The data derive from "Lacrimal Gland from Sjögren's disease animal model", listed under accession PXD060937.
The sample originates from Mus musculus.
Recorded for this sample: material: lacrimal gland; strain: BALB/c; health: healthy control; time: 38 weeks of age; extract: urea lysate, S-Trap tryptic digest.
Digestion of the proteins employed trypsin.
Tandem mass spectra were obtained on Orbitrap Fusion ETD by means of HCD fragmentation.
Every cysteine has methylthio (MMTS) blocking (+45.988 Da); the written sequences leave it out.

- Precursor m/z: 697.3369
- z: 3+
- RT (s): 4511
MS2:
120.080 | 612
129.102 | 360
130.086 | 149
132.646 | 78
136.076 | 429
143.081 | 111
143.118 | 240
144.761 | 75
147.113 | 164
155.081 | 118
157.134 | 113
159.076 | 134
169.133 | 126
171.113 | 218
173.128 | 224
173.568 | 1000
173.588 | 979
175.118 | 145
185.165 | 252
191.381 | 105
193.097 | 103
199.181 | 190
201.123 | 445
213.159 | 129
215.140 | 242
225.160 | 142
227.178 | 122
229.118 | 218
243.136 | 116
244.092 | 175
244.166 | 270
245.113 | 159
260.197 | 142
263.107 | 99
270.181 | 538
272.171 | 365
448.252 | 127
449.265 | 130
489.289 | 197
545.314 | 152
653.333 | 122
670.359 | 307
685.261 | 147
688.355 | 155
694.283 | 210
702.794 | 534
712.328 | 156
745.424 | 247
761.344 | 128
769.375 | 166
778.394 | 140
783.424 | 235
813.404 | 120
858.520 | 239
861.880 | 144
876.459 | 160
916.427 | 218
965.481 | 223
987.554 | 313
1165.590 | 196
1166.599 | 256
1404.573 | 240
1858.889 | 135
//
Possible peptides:
  GLVVLGFPCNQFGHQENGK (confidence 90%)
PTMs: only the fixed ones
Chemical formula: C92H140N26O26S2
Monoisotopic mass: 2088.9874 Da
Precursor mass error: +0.7 ppm
Cleavages seen: 5 of 18
Precursor neutral mass: 2088.989 Da
Peak assignments: 147.113 = y1 +K, 916.427 = y8, 1404.573 = y12, 702.794 = y12²⁺, 171.113 = b2 +GL, 270.181 = b3 +V, 129.102 = y1-H2O, 130.086 = y1-NH3, 694.283 = y12-NH3²⁺, 143.118 = a2, 120.080 = imm F